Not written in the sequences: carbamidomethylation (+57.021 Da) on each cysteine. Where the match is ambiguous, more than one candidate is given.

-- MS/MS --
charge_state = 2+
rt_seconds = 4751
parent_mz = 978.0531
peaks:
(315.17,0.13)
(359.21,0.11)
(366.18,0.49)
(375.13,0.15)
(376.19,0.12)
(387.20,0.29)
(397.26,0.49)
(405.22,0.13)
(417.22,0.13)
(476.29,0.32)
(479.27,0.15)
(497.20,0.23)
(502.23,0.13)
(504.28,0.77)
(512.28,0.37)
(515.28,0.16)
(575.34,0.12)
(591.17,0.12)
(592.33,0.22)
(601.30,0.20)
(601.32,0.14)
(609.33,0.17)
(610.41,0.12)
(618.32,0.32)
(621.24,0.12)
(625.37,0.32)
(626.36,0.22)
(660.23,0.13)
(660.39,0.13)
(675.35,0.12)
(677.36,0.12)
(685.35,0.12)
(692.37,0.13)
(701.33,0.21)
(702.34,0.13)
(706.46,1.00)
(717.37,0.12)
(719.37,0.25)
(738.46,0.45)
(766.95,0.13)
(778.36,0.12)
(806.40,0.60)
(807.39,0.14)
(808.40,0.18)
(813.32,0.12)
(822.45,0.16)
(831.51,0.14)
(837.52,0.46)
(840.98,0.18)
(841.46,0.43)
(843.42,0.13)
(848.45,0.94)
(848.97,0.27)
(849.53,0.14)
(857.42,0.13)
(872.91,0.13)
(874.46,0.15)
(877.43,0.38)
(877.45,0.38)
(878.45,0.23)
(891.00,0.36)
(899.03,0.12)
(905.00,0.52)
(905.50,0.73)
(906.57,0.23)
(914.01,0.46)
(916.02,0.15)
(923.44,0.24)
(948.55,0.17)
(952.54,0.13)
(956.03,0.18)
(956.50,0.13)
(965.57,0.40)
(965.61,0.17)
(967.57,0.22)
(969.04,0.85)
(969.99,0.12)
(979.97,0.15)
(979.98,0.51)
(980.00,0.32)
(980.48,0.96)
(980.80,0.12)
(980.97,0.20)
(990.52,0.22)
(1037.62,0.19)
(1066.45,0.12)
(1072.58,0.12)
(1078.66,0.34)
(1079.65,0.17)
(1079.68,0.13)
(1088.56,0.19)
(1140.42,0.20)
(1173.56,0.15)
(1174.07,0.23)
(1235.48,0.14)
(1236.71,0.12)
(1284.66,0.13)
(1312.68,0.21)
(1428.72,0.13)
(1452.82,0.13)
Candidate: KFEVNTSAIQVLIDHIK
Match confidence: 99%
Alternatives: nothing close
Modified residues: none | Theoretical neutral mass: 1954.0888 Da | Explained intensity: 45% | Bond coverage: 15 of 16 | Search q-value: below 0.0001 | Neutral mass: 1954.092 Da | Order taken from the database: F2-E3
Annotated peaks: b(15)^2 848.45 | precursor-H2O^2 969.04 | b(4) 504.28 | y(16)-NH3^2 905.50 | b(7) 806.40 | b(16)^2 905.00 | y(3) 397.26 | int. IDH 366.18 | y(7) 837.52 | y(16)^2 914.01 | y(6) 738.46 | y(8) 965.57 | b(8) 877.43 | y(4) 512.28 | y(9) 1078.66 | y(5) 625.37 | a(4) 476.29 | b(5) 618.32 | b(3)-H2O 387.20 | b(6) 719.37 | b(9) 990.52 | b(5)-NH3 601.30 | b(11)^2 609.33 | y(8)-NH3 948.55 | b(3) 405.22 | y(12)-H2O^2 660.39 | y(14)-H2O^2 766.95 | b(6)-NH3 702.34 | int. VNT 315.17 | y(11) 1236.71

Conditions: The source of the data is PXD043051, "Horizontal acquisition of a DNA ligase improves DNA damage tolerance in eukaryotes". The sample was sourced from Adineta vaga. Recorded for this sample: material: whole animal soluble protein extract. The sample was digested using trypsin. The spectra were recorded on timsTOF Pro.